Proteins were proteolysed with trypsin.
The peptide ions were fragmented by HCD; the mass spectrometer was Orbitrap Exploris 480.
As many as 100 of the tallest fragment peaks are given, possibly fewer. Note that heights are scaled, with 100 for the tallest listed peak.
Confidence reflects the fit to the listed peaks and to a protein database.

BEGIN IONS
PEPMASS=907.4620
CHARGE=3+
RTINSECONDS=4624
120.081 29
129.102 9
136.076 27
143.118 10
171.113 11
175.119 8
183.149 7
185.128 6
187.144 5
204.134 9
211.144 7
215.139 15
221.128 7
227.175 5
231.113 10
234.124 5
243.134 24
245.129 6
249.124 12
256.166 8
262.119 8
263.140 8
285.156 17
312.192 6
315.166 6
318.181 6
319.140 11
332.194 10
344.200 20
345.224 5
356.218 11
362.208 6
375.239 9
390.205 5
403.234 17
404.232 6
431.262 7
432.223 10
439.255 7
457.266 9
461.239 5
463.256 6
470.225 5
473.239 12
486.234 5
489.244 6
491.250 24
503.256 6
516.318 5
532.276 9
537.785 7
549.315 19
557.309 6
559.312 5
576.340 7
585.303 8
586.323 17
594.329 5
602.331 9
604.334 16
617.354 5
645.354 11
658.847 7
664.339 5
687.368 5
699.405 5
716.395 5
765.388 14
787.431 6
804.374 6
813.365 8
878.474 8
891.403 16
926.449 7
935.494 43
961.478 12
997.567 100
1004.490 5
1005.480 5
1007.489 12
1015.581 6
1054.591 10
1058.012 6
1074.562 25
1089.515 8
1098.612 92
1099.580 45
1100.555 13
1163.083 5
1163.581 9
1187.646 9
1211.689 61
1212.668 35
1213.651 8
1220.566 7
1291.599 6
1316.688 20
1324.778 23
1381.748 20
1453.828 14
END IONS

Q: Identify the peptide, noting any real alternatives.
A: TFYHPTTLLIEIADTLSDEEVQGK
Confidence: firm
Runners-up: none found

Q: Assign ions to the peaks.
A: 120.081 is immonium F | 129.102 is y1-H2O | 136.076 is immonium Y | 204.134 is y2 | 221.128 is a2 | 231.113 is b2-H2O | 249.124 is b2 | 315.166 is y3-NH3 | 332.194 is y3 | 431.262 is y4 | 537.785 is b9++ | 594.329 is b10++ | 658.847 is b11++ | 804.374 is y7 | 891.403 is y8 | 961.478 is b8 | 1004.490 is y9 | 1074.562 is b9 | 1187.646 is b10 | 1220.566 is y11 | 1291.599 is y12 | 1316.688 is b11
Another precursor seems to contribute: AVNFGLIYGLTDFGLGR (2+, m/z 906.99): 171.113 is b2 | 175.119 is y1 | 285.156 is b3 | 345.224 is y3 | 432.223 is b4 | 489.244 is b5 | 549.315 is y5 | 602.331 is b6 | 664.339 is y6 | 765.388 is y7 | 878.474 is b8 | 935.494 is b9 | 1381.748 is y13